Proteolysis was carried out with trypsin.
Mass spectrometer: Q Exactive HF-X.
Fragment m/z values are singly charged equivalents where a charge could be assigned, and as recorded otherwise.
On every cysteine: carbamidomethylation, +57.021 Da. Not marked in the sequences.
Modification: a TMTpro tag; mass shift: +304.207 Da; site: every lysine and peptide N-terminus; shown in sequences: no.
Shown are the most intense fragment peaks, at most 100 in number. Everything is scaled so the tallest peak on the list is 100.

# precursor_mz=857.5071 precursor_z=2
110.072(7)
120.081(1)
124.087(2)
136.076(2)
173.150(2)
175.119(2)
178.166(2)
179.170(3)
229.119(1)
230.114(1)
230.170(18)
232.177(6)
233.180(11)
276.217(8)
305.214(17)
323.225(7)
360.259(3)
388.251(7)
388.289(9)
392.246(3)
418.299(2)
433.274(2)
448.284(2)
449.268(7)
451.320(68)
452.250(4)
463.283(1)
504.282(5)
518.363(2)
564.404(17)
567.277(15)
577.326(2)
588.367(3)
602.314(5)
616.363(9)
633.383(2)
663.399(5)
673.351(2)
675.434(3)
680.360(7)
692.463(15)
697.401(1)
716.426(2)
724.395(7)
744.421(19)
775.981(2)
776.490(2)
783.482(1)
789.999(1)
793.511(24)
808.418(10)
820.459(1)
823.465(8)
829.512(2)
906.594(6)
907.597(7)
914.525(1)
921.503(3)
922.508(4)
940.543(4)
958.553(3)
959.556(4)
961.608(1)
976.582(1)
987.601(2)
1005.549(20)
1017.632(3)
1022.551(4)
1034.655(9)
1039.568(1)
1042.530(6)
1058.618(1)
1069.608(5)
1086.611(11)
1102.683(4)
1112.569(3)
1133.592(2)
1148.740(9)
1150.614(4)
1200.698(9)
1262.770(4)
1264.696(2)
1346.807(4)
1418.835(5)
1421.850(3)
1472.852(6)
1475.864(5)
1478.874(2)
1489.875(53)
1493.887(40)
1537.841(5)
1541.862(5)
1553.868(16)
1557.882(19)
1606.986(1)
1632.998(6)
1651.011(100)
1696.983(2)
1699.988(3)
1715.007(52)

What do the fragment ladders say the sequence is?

The neutral mass of the precursor (m/z 857.5071, 2+) is 1713.000 Da.

From a start of water plus a proton (19.018), the y ions read from the C-terminal end:
y1 451.320: +432.302 = K(+304.21)
y2 564.404: +113.084 = L/I
y3 692.463: +128.059 = Q
y4 793.511: +101.048 = T
y5 906.594: +113.083 = L/I
y6 1034.655: +128.061 = Q
y8 1262.770: +228.115 = possibly D + L/I, or E + V
Between the last y ion and the whole peptide (MH+): 451.24 = M(+15.99) with the terminal +304.21

For the b series, read from the N-terminus and start from a proton (1.007):
b1 452.250: +451.243 = M(+15.99) with the terminal +304.21
b2 567.277: +115.027 = D
b3 680.360: +113.083 = L/I
b4 808.418: +128.058 = Q
b5 921.503: +113.085 = L/I
b6 1022.551: +101.048 = T
b7 1150.614: +128.063 = Q
Remaining mass between the last b ion and MH+ - H2O: 545.38 = possibly K(+304.21) + L/I

Peptide: M(+15.99)DIQLTQLK | calculated mass: 1712.999 Da. Telling L from I takes more than these masses.

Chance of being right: 99%
Ion assignments:
y1+ 451.320
y4+ 793.511
b4-CH4SO+ 744.421
y2+ 564.404
tag ion 305.214
y3+ 692.463
b2+ 567.277
b7-CH4SO+ 1086.611
b4+ 808.418
y6+ 1034.655
b3-CH4SO+ 616.363
b3+ 680.360
y4-H2O++ 388.251
y5+ 906.594
b1+ 452.250
b6+ 1022.551
y8+ 1262.770
b7+ 1150.614
y6-NH3+ 1017.632
b5+ 921.503
b6-CH4SO+ 958.553
y3-NH3+ 675.434
y4-NH3+ 776.490
b7-NH3+ 1133.592